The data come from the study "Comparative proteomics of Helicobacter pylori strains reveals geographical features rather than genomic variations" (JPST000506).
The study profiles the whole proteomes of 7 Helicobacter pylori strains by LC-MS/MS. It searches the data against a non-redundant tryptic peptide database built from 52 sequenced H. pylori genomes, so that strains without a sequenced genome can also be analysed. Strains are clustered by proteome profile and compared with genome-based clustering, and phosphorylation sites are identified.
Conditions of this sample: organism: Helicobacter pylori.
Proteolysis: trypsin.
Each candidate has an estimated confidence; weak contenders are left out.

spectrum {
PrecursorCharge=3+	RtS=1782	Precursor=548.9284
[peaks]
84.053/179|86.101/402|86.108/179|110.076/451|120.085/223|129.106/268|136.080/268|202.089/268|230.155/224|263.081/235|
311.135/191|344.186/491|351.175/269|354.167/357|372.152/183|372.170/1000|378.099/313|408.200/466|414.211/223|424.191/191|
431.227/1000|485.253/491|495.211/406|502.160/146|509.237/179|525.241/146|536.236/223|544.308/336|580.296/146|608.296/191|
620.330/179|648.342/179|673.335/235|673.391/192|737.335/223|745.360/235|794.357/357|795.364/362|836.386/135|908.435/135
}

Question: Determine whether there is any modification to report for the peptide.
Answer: Yep: oxidation on M13.

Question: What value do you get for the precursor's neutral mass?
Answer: 1643.763 Da, from (m/z − 1.00728) × 3.

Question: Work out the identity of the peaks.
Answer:
mz,ion
129.106,y1-H2O
230.155,y2-CH4SO
344.186,a3
351.175,y3
354.167,b3-H2O
372.170,b3
408.200,y4
414.211,internal-YHL
424.191,internal-YPY
431.227,y5-CH4SO
485.253,b4
495.211,y5
544.308,y6-CH4SO
608.296,y6
620.330,a5
648.342,b5
737.335,y7
745.360,b6
908.435,b7

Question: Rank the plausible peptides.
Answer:
* AYHLYPYELSGGM(+15.99)K: very high, 99%